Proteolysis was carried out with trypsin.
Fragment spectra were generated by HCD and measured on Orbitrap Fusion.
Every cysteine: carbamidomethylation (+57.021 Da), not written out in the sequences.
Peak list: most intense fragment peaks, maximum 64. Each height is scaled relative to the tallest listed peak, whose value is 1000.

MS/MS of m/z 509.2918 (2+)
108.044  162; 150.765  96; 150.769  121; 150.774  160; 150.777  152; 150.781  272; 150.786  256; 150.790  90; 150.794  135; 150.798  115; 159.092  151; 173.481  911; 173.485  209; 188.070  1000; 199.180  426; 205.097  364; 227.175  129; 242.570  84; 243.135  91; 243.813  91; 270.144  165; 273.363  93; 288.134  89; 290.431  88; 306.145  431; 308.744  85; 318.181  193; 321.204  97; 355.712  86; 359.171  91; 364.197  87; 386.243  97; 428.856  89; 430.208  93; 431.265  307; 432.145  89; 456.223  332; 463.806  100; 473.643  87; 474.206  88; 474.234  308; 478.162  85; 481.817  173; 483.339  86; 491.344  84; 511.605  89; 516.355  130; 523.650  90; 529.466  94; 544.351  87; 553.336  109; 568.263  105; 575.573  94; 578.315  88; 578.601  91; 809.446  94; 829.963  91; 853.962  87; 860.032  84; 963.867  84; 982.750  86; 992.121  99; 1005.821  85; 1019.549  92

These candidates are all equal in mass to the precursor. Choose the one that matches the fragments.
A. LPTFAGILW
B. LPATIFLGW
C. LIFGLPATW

LIFGLPATW, listed as C. Matched b and y ions per candidate: 3 for A, 1 for B and 6 for C.

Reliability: 0.99
Interpreted peaks:
- imm W, 159.09
- a2, 199.18
- y1, 205.10
- b2, 227.18
- PAT internal, 270.14
- y2-H2O, 288.13
- y2, 306.15
- IFG internal, 318.18
- y3-H2O, 359.17
- b4, 431.27
- y4-H2O, 456.22
- y4, 474.23
- a5, 516.36
- b5, 544.35